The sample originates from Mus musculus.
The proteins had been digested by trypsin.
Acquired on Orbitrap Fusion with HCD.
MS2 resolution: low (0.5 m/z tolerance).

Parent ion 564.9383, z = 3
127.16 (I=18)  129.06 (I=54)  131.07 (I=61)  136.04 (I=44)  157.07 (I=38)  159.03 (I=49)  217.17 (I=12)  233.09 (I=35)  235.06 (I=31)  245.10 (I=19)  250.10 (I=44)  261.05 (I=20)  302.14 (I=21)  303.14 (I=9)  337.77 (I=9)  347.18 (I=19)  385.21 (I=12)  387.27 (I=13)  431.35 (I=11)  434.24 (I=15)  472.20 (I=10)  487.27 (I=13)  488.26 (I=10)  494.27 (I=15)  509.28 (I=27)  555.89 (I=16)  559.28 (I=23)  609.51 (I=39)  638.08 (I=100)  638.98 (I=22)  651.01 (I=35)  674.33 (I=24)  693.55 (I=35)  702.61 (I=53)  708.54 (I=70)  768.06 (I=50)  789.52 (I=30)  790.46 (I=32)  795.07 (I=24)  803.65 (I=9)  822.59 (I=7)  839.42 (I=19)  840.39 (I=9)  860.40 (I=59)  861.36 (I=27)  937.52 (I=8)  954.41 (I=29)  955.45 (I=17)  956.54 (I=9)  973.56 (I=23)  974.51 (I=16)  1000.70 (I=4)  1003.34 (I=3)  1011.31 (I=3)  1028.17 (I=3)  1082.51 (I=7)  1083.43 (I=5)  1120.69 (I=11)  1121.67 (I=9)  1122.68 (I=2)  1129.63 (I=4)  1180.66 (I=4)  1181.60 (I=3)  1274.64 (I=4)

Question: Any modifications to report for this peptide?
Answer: The answer is no.

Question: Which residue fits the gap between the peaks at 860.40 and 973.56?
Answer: The residue mass of leucine or isoleucine (L/I) is 113.08, which matches the gap of 113.16.

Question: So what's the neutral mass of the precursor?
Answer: The neutral mass is 1691.793 Da, from (m/z − 1.00728) × 3.

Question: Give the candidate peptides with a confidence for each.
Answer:
- SAMEGPFIADDRGAQK, probability 0.99

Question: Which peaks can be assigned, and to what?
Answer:
559.28: y5
674.33: y6
337.77: y6++
789.52: y7
860.40: y8
973.56: y9
487.27: y9++
1120.69: y10
609.51: y11++
1274.64: y12
638.08: y12++
702.61: y13++
768.06: y14++
803.65: y15++
159.03: b2
129.06: y1-H2O
385.21: y4-H2O
131.07: a2
861.36: y8 isotope
974.51: y9 isotope
1121.67: y10 isotope

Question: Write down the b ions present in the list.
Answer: b2.